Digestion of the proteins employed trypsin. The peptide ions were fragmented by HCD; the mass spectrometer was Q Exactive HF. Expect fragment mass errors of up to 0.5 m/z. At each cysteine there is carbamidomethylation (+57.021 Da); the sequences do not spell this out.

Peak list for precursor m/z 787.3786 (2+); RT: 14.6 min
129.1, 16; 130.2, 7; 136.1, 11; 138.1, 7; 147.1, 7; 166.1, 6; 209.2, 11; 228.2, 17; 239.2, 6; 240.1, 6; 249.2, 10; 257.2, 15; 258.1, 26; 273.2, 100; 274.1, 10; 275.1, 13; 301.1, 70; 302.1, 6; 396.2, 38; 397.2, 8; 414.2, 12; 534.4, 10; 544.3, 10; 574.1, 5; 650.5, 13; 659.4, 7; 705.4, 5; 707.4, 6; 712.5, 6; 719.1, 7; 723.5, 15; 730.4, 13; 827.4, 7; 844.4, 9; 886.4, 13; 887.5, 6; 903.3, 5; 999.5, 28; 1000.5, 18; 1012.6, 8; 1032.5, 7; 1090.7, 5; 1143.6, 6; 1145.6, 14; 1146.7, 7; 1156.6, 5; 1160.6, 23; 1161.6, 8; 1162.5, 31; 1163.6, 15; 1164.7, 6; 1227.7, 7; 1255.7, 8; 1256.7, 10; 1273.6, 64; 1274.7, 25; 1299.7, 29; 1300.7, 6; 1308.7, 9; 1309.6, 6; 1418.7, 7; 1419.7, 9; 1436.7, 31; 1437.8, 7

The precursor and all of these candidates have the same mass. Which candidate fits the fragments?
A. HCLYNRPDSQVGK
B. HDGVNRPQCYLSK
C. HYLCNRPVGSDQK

Select C (HYLCNRPVGSDQK).

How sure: 0.99
What each peak is:
129.1  y1-H2O
136.1  immonium Y
147.1  y1
257.2  y2-H2O
258.1  y2-NH3
273.2  a2
275.1  y2
301.1  b2
396.2  b3-H2O
414.2  b3
534.4  y5
574.1  b4
650.5  b11(2+)
719.1  y12(2+)
730.4  y7
827.4  b6-NH3
844.4  b6
886.4  y8
887.5  y8 M+1
1000.5  y9
1012.6  a8
1143.6  y10-NH3
1156.6  a10
1160.6  y10
1161.6  y10 M+1
1273.6  y11
1274.7  y11 M+1
1299.7  b11
1300.7  b11 M+1
1418.7  y12-H2O
1419.7  y12-NH3
1436.7  y12
1437.8  y12 M+1